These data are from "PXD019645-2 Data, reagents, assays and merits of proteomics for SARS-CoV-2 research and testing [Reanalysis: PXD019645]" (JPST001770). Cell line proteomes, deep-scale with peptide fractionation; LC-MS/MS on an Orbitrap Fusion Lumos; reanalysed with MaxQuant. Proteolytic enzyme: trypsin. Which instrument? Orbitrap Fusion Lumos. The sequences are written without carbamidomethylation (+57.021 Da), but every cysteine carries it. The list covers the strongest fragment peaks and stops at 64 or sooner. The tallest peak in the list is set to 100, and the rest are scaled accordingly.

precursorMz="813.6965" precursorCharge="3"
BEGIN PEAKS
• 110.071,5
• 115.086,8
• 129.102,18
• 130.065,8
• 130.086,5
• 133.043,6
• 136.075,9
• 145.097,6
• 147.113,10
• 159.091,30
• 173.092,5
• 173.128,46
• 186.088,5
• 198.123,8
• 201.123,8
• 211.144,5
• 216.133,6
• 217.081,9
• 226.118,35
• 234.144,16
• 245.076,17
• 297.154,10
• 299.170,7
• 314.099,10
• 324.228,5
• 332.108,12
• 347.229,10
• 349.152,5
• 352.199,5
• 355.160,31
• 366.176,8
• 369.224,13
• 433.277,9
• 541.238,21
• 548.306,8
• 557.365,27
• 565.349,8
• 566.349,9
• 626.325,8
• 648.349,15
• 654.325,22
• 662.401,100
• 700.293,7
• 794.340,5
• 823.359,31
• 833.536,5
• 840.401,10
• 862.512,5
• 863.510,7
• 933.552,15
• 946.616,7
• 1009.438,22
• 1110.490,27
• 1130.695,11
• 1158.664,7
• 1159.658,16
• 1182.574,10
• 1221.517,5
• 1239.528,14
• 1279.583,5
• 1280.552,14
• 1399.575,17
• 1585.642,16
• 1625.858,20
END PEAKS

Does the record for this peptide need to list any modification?
Nope.

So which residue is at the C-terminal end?
K (lysine).

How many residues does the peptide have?
The peptide is 19 residues long.

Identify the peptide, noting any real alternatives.
SLPQEWLWCETWCDDASKK
Reliability: good, 95%
Alternatives: none

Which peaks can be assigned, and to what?
mz,ion
129.102,y1-H2O
130.086,y1-NH3
133.043,imm C(cam)
147.113,y1
159.091,imm W
173.128,a2
201.123,b2
355.160,int(PQE)
433.277,y4
541.238,int(PQEW)
548.306,y5
654.325,int(PQEWL)
700.293,y11++
823.359,y7
840.401,int(PQEWLW)
1009.438,y8
1110.490,y9
1221.517,y10-H2O
1239.528,y10
1399.575,y11
1585.642,y12

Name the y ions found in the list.
y1, y4, y5, y7, y8, y9, y10, y11 and y12.

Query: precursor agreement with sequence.
The calculated m/z comes out at 813.6963, for an error of +0.2 ppm.

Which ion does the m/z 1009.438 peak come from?
The signal at m/z 1009.438 is annotated y8: the last 8 residues (WCDDASKK), charge 1+.